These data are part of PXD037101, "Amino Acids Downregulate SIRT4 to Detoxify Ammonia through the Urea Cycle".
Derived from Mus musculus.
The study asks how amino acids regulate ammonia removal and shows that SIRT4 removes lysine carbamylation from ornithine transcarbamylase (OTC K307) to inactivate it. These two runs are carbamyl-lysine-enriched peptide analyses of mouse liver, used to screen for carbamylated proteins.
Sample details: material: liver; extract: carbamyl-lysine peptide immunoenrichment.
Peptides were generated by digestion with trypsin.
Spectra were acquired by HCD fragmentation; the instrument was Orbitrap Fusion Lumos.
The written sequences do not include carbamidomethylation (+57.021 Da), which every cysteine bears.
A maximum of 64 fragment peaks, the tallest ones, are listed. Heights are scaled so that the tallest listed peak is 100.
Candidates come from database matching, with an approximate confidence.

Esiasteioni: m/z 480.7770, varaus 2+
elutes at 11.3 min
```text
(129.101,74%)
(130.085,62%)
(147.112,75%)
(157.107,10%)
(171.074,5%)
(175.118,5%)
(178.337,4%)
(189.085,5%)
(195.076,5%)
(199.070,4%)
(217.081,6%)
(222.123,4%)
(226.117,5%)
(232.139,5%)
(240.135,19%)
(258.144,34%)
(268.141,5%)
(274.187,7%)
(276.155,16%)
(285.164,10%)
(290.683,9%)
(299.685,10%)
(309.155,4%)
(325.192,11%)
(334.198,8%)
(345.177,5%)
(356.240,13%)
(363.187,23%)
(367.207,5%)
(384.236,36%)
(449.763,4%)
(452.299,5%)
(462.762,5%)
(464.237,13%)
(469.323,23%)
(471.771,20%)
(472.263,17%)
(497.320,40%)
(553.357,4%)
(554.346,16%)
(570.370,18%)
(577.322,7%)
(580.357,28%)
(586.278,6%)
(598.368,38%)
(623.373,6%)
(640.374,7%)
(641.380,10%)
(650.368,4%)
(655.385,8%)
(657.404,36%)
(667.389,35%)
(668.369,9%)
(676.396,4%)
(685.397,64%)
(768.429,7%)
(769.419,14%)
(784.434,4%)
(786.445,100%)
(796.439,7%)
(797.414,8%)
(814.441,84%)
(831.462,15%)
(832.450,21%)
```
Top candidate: RQVLTSEK (99%)
Modified residues: none; Chemical formula: C40H73N13O14; Calculated monoisotopic mass: 959.5400 Da; Bond coverage: 6 of 7; Protein match: Complement C3 (C3, P01027); Residues: 67-74; Species: Mus musculus; Precursor neutral mass: 959.539 Da; Residues the ladder does not order: R1-Q2
Fragment assignments:
147.112	y1
276.155	y2
363.187	y3
464.237	y4
577.322	y5
676.396	y6
285.164	b2
384.236	b3
497.320	b4
598.368	b5
299.685	b5^2
685.397	b6
814.441	b7
129.101	y1-18
130.085	y1-17
258.144	y2-18
345.177	y3-18
786.445	y7-18
268.141	b2-17
367.207	b3-17
580.357	b5-18
290.683	b5-18^2
667.389	b6-18
668.369	b6-17
334.198	b6-18^2
796.439	b7-18
797.414	b7-17
356.240	a3
469.323	a4
570.370	a5
657.404	a6
471.771	p-18^2
472.263	p-17^2
171.074	int. TS-18
189.085	int. TS
199.070	int. SE-18
217.081	int. SE